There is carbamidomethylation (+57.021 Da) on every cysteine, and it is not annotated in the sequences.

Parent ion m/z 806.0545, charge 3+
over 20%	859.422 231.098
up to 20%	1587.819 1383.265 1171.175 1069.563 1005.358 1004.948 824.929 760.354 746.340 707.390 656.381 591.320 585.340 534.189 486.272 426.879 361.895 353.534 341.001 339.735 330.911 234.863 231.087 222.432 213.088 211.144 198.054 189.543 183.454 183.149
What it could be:
  IGM[Oxidation]AEEIVPLFQVAWNDAANPD 60%
  other 40%
Precursor neutral mass: 2415.142 Da
Explained peaks: 231.098: y(2); 760.354: b(7); 859.422: b(8); 1069.563: b(10); 213.088: y(2)-H2O; 183.149: int. PL-CO; 211.144: int. PL; 486.272: int. PLFQ; 585.340: int. PLFQV; 656.381: int. PLFQVA

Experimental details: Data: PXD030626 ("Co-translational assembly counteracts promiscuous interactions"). Material from Saccharomyces cerevisiae was analysed. Sample details: material: affinity pull-down eluate. The digestion used trypsin. The spectra were recorded on Orbitrap Fusion Lumos. These are deconvoluted peaks, so an ion of higher charge, the precursor included, can appear at its 1+ m/z.